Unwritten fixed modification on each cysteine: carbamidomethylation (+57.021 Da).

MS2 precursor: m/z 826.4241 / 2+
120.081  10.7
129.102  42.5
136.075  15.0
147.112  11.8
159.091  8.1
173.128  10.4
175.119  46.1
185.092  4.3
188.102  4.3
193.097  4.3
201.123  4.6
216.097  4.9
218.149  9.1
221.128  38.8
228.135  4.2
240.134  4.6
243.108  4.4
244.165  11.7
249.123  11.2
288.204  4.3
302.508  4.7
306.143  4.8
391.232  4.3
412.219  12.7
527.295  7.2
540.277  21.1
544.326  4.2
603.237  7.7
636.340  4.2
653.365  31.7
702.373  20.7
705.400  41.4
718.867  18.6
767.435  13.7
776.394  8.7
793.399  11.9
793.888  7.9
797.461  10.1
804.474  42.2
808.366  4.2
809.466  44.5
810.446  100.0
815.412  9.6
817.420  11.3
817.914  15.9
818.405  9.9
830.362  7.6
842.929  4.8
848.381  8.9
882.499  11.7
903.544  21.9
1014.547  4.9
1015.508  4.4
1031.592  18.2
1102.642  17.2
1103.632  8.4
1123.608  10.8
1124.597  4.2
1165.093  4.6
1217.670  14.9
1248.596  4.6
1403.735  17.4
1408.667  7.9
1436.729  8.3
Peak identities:
- 120.081: imm F
- 129.102: y1-H2O+
- 147.112: y1+
- 221.128: a2+
- 244.165: y2+
- 249.123: b2+
- 306.143: b3+
- 391.232: y3+
- 603.237: b6-H2O+
- 702.373: y13++
- 705.400: y6+
- 804.474: y7+
- 817.420: precursor-H2O++
- 817.914: precursor-NH3++
- 830.362: b8-H2O+
- 848.381: b8+
- 903.544: y8+
- 1031.592: y9+
- 1102.642: y10+
- 1217.670: y11+
- 1403.735: y13+
- 1408.667: b13+
Candidate: TFGEDAQVVGTRFPK (near certain)
PTMs: none
Share of listed intensity explained: 43%
Precursor neutral mass: 1650.834 Da

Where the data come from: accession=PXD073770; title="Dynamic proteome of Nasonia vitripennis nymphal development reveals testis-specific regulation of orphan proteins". The sample derives from Nasonia vitripennis. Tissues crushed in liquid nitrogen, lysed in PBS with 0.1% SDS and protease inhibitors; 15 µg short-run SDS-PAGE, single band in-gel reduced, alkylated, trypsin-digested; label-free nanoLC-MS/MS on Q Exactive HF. Proteins were subjected to digestion with trypsin. Instrument of acquisition: Q Exactive HF.